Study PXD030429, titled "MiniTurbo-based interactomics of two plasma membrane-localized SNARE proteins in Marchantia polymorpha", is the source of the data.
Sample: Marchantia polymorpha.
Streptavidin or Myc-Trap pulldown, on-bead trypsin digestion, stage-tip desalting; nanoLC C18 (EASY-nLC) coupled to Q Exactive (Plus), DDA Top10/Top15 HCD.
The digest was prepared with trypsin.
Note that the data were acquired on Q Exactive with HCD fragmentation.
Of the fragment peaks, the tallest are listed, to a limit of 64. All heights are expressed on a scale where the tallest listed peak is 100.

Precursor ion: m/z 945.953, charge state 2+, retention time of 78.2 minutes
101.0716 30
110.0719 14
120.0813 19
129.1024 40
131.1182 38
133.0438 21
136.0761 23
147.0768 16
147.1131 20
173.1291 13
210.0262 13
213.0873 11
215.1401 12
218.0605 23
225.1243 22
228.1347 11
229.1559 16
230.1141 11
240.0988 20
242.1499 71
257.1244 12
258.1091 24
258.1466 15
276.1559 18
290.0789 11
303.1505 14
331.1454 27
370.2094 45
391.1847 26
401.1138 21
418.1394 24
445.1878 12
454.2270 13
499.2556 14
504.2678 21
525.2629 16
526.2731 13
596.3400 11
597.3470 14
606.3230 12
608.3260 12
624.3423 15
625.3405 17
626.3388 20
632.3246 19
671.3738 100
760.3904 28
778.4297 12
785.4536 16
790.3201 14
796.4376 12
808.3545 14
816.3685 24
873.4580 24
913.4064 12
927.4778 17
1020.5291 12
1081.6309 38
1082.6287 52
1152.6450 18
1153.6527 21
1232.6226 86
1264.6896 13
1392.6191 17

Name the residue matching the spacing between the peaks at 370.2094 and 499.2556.
Spacing 129.0462 -> glutamate (E), residue mass 129.0426.

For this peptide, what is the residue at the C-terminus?
K, lysine.

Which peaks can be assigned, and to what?
imm Q at 101.0716 | imm F at 120.0813 | y1-H2O at 129.1024 | imm C(cam) at 133.0438 | y1 at 147.1131 | b2-NH3 at 225.1243 | b2 at 242.1499 | y2-H2O at 258.1466 | y2 at 276.1559 | b3 at 370.2094 | y3 at 391.1847 | QEC[Carbamidomethyl] internal at 418.1394 | b4 at 499.2556 | y4 at 504.2678 | y5 at 632.3246 | y6 at 760.3904 | y13-H2O++ at 816.3685 | y7 at 873.4580 | y8 at 1020.5291 | y10 at 1232.6226 | y11 at 1392.6191

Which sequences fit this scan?
LQQEC[Carbamidomethyl]PDFLQQLDEK (almost certain, 99%)
Likely also present: C[Carbamidomethyl]GINYQAPTVIPGADLAK (2+, m/z 944.49): b2 at 218.0605 | b3 at 331.1454 | b4 at 445.1878 | y7 at 671.3738 | y11 at 1081.6309